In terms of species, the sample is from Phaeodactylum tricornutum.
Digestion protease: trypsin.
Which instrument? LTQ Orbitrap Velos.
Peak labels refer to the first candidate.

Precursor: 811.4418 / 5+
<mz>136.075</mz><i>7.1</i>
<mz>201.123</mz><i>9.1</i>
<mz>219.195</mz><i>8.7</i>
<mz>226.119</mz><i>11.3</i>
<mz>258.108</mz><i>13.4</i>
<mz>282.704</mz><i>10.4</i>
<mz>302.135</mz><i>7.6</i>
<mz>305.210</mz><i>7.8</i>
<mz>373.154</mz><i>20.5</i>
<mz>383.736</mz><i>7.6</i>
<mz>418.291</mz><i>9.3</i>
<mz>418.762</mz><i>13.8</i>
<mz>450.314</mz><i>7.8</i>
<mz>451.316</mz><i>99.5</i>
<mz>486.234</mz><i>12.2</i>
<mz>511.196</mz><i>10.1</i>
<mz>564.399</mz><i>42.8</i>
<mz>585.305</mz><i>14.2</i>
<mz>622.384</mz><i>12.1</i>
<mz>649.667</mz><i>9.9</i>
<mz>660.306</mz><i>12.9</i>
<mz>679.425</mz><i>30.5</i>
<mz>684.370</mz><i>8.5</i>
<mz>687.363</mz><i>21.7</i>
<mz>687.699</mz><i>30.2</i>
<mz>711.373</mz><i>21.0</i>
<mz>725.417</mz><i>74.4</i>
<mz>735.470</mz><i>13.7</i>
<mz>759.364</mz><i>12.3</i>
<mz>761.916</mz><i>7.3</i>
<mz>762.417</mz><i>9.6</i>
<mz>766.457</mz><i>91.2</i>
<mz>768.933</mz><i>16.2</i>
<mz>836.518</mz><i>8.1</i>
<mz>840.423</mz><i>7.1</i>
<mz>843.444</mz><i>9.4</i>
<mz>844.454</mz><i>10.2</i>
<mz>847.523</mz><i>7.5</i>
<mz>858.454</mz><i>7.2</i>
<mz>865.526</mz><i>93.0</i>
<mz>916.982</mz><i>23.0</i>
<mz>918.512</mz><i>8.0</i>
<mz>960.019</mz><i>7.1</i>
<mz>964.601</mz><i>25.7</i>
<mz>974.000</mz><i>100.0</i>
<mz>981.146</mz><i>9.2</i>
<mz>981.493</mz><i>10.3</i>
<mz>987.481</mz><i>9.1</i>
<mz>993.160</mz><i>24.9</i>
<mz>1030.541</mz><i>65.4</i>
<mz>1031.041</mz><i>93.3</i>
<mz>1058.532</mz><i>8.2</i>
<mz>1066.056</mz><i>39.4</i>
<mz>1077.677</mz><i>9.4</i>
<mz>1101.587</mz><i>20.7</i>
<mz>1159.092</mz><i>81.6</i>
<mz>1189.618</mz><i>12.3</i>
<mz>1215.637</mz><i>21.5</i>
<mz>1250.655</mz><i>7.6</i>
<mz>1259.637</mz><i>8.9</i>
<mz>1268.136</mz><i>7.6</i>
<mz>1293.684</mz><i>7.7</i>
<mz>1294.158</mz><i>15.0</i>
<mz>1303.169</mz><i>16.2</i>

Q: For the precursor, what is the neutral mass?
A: 4052.173 Da. Working: subtract the proton mass 1.00728 from the m/z, then multiply by 5.

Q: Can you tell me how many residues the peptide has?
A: It has 31 residues.

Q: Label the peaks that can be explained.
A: {"y1 +K(+304.21)": 451.316, "y2 +L": 564.399, "y2++": 282.704, "y3 +D": 679.425, "y4 +S": 766.457, "y4++": 383.736, "y5 +V": 865.526, "y6 +V": 964.601, "y7 +L": 1077.677, "y10++ +PQM(+15.99)": 725.417, "y11++ +S": 768.933, "b1 +(+304.21)-I": 418.291, "b3 +GF": 622.384, "b4 +I": 735.470, "b5 +T": 836.518, "b11++": 761.916, "b12++ +Y": 843.444, "b13++ +F": 916.982, "b14++ +N": 974.000, "b15++ +L": 1030.541, "b16++ +A": 1066.056, "b17++ +A": 1101.587, "b18++ +D": 1159.092, "b19++ +L": 1215.637, "y5-H2O": 847.523, "b20-NH3++": 1250.655, "b21-NH3++": 1294.158, "TV internal": 201.123, "PQ internal": 226.119, "AAD internal": 258.108, "VSD internal": 302.135, "PQM(+15.99) internal": 373.154, "PQM(+15.99)L internal": 486.234, "PQM(+15.99)LV internal": 585.305, "PQM(+15.99)LVV internal": 684.370, "imm. Y": 136.075, "tag ion": 305.210, "b11++ 13C": 762.417, "b15++ 13C": 1031.041}

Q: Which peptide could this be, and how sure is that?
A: (+304.21)-IGFITFDSTVHYFNLAADLSSPQM(+15.99)LVVSDLK(+304.21), 0.90

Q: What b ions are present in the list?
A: b1, b3, b4, b5, b11, b12, b13, b14, b15, b16, b17, b18 and b19.

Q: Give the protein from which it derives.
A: Uncharacterized protein (PTTT1_LOCUS7803, A0A8J9S126), residues 171 to 201.